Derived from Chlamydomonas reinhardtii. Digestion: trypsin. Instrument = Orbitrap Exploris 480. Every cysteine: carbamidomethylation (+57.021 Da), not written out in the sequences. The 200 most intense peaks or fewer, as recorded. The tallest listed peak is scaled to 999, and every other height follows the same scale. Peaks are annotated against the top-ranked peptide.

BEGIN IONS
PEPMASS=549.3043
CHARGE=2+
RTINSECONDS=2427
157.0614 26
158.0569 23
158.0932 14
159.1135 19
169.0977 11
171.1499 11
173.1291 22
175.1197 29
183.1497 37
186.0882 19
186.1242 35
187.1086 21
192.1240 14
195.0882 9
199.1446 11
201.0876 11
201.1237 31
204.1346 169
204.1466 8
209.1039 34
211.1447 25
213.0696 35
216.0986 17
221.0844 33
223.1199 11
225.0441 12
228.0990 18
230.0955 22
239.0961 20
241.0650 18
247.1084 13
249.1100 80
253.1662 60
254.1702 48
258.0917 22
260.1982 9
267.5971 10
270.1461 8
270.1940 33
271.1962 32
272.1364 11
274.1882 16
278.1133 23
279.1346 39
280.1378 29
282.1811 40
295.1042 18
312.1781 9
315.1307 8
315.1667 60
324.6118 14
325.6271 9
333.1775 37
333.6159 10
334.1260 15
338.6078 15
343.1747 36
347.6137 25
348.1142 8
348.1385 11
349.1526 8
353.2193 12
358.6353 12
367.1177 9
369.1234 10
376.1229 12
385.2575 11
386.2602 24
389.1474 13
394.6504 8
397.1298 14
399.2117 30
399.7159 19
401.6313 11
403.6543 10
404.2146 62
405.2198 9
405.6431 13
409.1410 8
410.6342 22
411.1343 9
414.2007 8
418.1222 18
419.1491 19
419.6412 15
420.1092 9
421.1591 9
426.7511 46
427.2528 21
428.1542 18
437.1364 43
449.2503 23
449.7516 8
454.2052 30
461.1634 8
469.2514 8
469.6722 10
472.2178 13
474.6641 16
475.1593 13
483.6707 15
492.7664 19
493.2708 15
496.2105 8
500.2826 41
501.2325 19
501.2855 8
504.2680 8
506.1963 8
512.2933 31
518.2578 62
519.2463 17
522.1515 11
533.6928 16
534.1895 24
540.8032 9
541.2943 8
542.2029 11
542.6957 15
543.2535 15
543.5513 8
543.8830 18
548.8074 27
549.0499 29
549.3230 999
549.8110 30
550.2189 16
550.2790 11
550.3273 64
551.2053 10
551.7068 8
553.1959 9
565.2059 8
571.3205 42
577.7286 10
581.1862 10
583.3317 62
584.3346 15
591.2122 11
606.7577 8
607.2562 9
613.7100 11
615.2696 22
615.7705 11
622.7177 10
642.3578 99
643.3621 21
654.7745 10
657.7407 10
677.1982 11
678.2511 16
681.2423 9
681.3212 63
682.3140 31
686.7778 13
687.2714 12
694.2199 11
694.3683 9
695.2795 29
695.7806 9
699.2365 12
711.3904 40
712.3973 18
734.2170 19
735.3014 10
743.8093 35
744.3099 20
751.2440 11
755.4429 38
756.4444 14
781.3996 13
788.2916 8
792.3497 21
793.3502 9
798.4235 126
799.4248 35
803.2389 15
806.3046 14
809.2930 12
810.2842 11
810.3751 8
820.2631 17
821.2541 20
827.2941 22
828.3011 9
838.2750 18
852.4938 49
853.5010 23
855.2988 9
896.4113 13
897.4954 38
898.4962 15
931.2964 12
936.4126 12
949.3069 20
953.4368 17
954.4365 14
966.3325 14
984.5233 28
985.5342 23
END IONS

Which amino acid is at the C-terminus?
The residue is arginine (R).

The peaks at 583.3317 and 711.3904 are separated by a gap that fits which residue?
Measured gap 128.0587 versus residue mass 128.0586: a match to glutamine (Q).

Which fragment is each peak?
y1: 175.1197
y2: 312.1781
y3: 399.2117
y4: 512.2933
y5: 583.3317
y6: 711.3904
y7: 798.4235
y8: 897.4954
y8++: 449.2503
y9: 984.5233
y9++: 492.7664
b2: 201.1237
y1-NH3: 158.0932
y6-NH3: 694.3683
y7-NH3: 781.3996
b3-H2O: 282.1811
a2: 173.1291
y8++ iso1: 449.7516
y9++ iso1: 493.2708
y5 iso1: 584.3346
y6 iso1: 712.3973
y7 iso1: 799.4248
y8 iso1: 898.4962
y9 iso1: 985.5342

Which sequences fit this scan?
LSVSQALSHR
Certainty: very likely, 90%

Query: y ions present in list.
y1, y2, y3, y4, y5, y6, y7, y8 and y9.

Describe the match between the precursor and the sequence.
That is an error of -4.4 ppm, since the calculated m/z is 549.3067.